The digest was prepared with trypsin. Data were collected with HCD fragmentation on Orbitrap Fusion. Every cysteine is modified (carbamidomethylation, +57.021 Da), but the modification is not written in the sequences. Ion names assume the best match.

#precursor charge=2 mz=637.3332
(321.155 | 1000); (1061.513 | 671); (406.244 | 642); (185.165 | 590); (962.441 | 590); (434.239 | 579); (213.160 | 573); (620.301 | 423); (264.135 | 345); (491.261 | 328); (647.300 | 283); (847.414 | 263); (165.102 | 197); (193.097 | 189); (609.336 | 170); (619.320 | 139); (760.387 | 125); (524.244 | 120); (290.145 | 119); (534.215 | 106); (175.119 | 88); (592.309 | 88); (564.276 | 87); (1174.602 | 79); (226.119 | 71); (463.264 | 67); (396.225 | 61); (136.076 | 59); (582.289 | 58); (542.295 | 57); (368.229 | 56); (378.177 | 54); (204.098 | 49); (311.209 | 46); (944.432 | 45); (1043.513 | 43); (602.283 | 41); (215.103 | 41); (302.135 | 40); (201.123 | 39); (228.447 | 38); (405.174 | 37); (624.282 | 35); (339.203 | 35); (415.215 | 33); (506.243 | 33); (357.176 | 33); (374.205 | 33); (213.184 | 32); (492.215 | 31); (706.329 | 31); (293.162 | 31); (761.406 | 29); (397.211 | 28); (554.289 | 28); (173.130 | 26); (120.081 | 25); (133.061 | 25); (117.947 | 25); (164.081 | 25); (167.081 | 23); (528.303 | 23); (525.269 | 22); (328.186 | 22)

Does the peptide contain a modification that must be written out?
No, there is none to report.

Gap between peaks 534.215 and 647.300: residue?
It works out to 113.085, which fits leucine or isoleucine (L/I) (residue mass 113.084).

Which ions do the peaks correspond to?
175.119 [y1 +R]; 290.145 [y2 +D]; 405.174 [y3 +D]; 534.215 [y4 +E]; 647.300 [y5 +L]; 760.387 [y6 +L]; 847.414 [y7 +S]; 962.441 [y8 +D]; 1061.513 [y9 +V]; 1174.602 [y10 +L]; 213.160 [b2 +VL]; 944.432 [y8-H2O]; 185.165 [a2]; 302.135 [int(VDS)]; 328.186 [int(LVD)]

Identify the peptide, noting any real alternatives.
VLVDSLLEDDR
Posterior probability: 0.99
Next best: none found